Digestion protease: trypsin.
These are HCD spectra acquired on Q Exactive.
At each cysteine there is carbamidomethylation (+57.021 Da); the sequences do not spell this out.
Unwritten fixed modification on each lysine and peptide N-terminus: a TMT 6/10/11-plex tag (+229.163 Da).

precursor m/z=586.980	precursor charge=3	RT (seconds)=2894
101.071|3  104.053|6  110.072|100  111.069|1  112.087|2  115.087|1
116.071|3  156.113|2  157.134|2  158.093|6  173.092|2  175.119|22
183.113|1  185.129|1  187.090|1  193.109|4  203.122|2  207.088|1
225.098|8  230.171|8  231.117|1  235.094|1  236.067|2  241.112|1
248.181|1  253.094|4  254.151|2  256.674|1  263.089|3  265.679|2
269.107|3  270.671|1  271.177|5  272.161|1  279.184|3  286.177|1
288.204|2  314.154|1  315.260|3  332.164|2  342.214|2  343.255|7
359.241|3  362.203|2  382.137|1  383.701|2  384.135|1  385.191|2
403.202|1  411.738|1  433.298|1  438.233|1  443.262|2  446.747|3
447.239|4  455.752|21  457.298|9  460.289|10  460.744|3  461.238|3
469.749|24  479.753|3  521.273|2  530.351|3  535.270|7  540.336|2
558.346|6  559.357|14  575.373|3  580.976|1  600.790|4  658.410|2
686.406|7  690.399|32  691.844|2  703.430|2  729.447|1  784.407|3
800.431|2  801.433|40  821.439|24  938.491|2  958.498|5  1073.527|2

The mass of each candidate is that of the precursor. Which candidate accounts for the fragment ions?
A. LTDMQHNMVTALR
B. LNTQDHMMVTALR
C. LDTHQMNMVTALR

Selected: B, LNTQDHMMVTALR. Matches (b and y ions) = 9 for A, 19 for B and 9 for C.

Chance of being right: 0.99
Peaks accounted for:
ion	m/z
immonium H	110.072
b5+	801.433
y6+	690.399
b6++	469.749
y7+	821.439
y1+	175.119
y5+	559.357
y4+	460.289
b2+	457.298
int. DH-CO	225.098
cleaved tag	230.171
b4+	686.406
b1+	343.255
b7++	535.270
b3+	558.346
immonium M	104.053
y1-NH3+	158.093
y2-NH3+	271.177
y8+	958.498
int. DH	253.094
b8++	600.790
int. HM	269.107
a1+	315.260
immonium Q	101.071
b6-H2O++	460.744
y3+	359.241
b5-NH3+	784.407
a3+	530.351
y8++	479.753
int. MM	263.089
b6-NH3++	461.238
b10-H2O++	691.844
b6+	938.491
y3-NH3+	342.214
y9+	1073.527
a4+	658.410
int. MV-CO	203.122
int. VTA-H2O	254.151
immonium R-NH3	112.087
int. TA	173.092
y4-NH3+	443.262
y2+	288.204
b3-H2O+	540.336
int. MVT	332.164
int. AL-CO	157.134
int. MV	231.117
int. MVTA	403.202
int. MM-CO	235.094
precursor-H2O+++	580.976
int. MVT-H2O	314.154
int. DHM	384.135
int. VTA	272.161
int. AL	185.129
int. TAL	286.177
int. HM-CO	241.112